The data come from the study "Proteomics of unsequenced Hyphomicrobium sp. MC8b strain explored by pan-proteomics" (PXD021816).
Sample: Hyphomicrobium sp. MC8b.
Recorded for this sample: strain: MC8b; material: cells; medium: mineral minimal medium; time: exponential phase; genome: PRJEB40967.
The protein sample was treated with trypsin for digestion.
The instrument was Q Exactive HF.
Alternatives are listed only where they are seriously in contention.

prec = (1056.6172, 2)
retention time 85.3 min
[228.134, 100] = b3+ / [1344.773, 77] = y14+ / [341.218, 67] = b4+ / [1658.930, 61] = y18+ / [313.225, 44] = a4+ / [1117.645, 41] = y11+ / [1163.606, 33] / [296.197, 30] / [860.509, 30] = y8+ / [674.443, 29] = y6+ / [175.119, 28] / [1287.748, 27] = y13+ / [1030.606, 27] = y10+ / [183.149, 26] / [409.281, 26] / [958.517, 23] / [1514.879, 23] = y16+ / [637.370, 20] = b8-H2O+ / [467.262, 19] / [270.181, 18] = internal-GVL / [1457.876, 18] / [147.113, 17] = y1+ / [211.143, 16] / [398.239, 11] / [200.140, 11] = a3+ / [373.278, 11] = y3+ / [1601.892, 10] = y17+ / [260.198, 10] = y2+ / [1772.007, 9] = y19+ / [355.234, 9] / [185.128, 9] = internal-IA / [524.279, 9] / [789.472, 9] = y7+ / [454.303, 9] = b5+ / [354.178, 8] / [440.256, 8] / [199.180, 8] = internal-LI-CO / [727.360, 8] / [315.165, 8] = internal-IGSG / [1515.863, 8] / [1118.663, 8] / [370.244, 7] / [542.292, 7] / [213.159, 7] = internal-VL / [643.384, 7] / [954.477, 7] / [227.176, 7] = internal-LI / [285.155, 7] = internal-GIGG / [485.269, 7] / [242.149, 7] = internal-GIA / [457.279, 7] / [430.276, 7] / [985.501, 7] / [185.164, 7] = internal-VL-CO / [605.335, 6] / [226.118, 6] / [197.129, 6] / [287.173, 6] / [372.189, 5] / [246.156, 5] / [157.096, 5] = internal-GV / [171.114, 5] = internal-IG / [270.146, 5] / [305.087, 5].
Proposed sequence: AGVLIGSGIGGLSGIADTSILLK (99%)
Elemental formula: C94H166N24O30; Theoretical neutral mass: 2111.2202 Da; Error: -0.2 ppm; Order not shown by the fragments: A1-V3, G8-I9, G11-L12, G14-I15, T18-I20